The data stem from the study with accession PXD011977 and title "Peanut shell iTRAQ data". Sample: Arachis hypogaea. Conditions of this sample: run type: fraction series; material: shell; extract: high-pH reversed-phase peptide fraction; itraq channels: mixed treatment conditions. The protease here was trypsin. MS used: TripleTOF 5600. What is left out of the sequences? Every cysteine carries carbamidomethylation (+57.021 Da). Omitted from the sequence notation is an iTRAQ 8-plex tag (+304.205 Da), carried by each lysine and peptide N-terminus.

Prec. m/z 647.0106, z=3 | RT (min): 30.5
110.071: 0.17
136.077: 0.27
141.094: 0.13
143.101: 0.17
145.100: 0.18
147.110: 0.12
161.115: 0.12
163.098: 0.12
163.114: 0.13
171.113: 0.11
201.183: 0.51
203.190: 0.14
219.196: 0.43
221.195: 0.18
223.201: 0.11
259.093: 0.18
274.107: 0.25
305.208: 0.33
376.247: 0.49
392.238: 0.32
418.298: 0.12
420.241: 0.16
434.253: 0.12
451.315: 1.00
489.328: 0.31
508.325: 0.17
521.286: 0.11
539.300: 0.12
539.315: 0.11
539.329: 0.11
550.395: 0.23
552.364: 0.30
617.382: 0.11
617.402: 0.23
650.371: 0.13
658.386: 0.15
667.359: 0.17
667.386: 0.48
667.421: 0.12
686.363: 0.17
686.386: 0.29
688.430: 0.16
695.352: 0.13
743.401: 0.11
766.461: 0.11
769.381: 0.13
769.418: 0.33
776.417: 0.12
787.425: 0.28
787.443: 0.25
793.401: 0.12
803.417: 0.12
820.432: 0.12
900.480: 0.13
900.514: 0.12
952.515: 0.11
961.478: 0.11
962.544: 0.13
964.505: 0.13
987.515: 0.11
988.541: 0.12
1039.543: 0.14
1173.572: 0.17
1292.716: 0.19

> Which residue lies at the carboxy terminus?
Residue: lysine (K).

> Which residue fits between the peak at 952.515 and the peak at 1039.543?
Gap: 87.028 | Match: serine (S) | Residue mass: 87.032

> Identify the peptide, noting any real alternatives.
SFFTISGEVDTK
Confidence: secure
Runners-up: n/a

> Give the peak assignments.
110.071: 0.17 ?
136.077: 0.27 ?
141.094: 0.13 ?
143.101: 0.17 ?
145.100: 0.18 ?
147.110: 0.12 ?
161.115: 0.12 ?
163.098: 0.12 ?
163.114: 0.13 ?
171.113: 0.11 ?
201.183: 0.51 ?
203.190: 0.14 ?
219.196: 0.43 ?
221.195: 0.18 ?
223.201: 0.11 ?
259.093: 0.18 ?
274.107: 0.25 ?
305.208: 0.33 ?
376.247: 0.49 ?
392.238: 0.32 b1
418.298: 0.12 ?
420.241: 0.16 ?
434.253: 0.12 ?
451.315: 1.00 y1
489.328: 0.31 ?
508.325: 0.17 ?
521.286: 0.11 ?
539.300: 0.12 ?
539.315: 0.11 b2
539.329: 0.11 ?
550.395: 0.23 ?
552.364: 0.30 y2
617.382: 0.11 ?
617.402: 0.23 ?
650.371: 0.13 y3-NH3
658.386: 0.15 a3
667.359: 0.17 ?
667.386: 0.48 y3
667.421: 0.12 ?
686.363: 0.17 ?
686.386: 0.29 b3
688.430: 0.16 ?
695.352: 0.13 ?
743.401: 0.11 ?
766.461: 0.11 y4
769.381: 0.13 ?
769.418: 0.33 b4-H2O
776.417: 0.12 ?
787.425: 0.28 b4
787.443: 0.25 ?
793.401: 0.12 ?
803.417: 0.12 ?
820.432: 0.12 ?
900.480: 0.13 ?
900.514: 0.12 b5
952.515: 0.11 y6
961.478: 0.11 ?
962.544: 0.13 ?
964.505: 0.13 ?
987.515: 0.11 ?
988.541: 0.12 ?
1039.543: 0.14 y7
1173.572: 0.17 ?
1292.716: 0.19 ?

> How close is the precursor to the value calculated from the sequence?
Calculation gives m/z 647.0259, hence an error of -23.7 ppm.

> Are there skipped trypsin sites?
No missed cleavages.

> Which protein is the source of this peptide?
Mitochondrial outer membrane protein porin (Ahy_B04g073346, A0A444ZQB7), residues 249 to 260 (shared; other genes: 3).